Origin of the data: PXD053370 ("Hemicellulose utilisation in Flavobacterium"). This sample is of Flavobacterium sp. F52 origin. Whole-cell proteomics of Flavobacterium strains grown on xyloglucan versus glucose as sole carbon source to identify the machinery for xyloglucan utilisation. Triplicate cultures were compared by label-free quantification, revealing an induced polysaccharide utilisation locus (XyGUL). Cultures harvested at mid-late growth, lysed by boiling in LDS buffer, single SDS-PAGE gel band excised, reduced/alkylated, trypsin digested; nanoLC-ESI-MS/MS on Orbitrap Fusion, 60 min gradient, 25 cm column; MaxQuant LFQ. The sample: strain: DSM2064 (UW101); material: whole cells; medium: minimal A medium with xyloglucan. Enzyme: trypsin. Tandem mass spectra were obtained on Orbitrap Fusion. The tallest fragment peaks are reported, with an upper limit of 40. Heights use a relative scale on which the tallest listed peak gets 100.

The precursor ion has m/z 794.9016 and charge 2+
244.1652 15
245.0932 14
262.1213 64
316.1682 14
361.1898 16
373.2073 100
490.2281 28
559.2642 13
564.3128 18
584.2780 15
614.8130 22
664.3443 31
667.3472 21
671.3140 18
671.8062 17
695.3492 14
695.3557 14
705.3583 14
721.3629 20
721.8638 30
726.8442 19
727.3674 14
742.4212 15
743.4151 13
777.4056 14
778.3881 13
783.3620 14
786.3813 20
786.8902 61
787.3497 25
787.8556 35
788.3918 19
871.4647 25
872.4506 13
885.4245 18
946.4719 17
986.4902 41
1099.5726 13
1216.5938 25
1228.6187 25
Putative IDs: {"FNVELDENRVPEK": "confident"}
Modifications: none
Precursor error: -0.4 ppm
Matched intensity: 54%
Bonds covered: 9 of 12
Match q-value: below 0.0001
Measured neutral mass: 1587.789 Da
Fragment annotation:
y3 +PEK: 373.2073
y6 +NRV: 742.4212
y7 +E: 871.4647
y8 +D: 986.4902
y9 +L: 1099.5726
y10 +E: 1228.6187
y10(2+): 614.8130
y11(2+) +V: 664.3443
y12(2+) +N: 721.3629
b2 +FN: 262.1213
b3 +V: 361.1898
b4 +E: 490.2281
b9(2+): 559.2642
b10 +V: 1216.5938
b2-NH3: 245.0932
precursor-NH3(2+): 786.3813
y12(2+) iso1: 721.8638